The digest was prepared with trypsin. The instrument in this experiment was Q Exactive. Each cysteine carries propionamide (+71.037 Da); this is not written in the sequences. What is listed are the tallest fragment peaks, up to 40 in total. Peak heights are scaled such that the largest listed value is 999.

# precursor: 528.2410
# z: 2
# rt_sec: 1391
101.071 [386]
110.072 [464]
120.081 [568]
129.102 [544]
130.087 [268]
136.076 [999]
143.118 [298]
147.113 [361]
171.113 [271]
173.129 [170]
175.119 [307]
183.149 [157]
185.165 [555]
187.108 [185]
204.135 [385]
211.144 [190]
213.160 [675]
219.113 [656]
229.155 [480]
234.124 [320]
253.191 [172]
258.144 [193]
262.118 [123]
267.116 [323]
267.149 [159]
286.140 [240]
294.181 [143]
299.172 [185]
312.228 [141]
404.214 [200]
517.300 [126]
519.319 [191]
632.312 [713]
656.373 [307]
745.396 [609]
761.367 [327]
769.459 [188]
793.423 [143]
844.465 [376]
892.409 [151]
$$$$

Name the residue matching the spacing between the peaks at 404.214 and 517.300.
gap=113.086; residue=leucine or isoleucine (L/I); residue mass=113.084

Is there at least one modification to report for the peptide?
None.

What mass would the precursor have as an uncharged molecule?
1054.467 Da, found by subtracting 1.00728 from the m/z and multiplying the difference by 2.

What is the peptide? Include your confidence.
YMDELGAEK
Reliability: 99%

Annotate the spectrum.
y1 147.113 | y4 404.214 | y5 517.300 | y7 761.367 | y8 892.409 | y1-H2O 129.102 | y1-NH3 130.087 | y2-H2O 258.144 | a2 267.116 | immonium Y 136.076
Probably mixed in: VLVIGGSQGAR, charge 2, m/z 528.81; its peaks: y1 175.119 | b2 213.160 | b3 312.228 | y7 632.312 | y8 745.396 | y9 844.465